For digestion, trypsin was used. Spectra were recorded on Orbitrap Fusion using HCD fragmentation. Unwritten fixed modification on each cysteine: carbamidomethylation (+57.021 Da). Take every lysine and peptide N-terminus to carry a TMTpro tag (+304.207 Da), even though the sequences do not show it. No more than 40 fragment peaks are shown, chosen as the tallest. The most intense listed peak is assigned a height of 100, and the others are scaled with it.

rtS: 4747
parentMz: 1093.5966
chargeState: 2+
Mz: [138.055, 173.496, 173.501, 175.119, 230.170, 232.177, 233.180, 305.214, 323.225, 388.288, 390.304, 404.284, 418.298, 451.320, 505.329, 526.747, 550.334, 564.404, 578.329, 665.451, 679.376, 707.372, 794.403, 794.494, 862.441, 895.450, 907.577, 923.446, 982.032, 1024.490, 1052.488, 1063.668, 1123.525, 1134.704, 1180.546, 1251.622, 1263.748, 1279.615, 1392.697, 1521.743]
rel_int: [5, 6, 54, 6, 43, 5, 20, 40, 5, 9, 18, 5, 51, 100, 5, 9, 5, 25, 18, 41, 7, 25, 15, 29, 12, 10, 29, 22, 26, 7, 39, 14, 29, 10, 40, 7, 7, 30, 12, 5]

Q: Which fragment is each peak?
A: {"tag ion": 305.214, "a1": 390.304, "b1": 418.298, "y1": 451.320, "a2": 550.334, "y2": 564.404, "b2": 578.329, "y3": 665.451, "a3": 679.376, "b3": 707.372, "b4": 794.403, "y4": 794.494, "a5": 895.450, "y5": 907.577, "b5": 923.446, "a6": 1024.490, "b6": 1052.488, "y7": 1063.668, "b7": 1123.525, "y8": 1134.704, "b8": 1180.546, "a9": 1251.622, "y9": 1263.748, "b9": 1279.615, "b10": 1392.697, "b11": 1521.743}

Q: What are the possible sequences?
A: {"LCESEEAGVIETIK": 0.99}

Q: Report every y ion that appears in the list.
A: y1, y2, y3, y4, y5, y7, y8 and y9.

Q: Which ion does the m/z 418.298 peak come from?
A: The ion b1 gives the peak at m/z 418.298; it corresponds to the first residue (L), charge 1+.

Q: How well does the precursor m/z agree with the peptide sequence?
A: The expected m/z is 1093.5971, making the error -0.5 ppm.

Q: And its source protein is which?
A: Tetratricopeptide repeat protein 39C (Ttc39c, Q0VGK2), residues 35 to 48.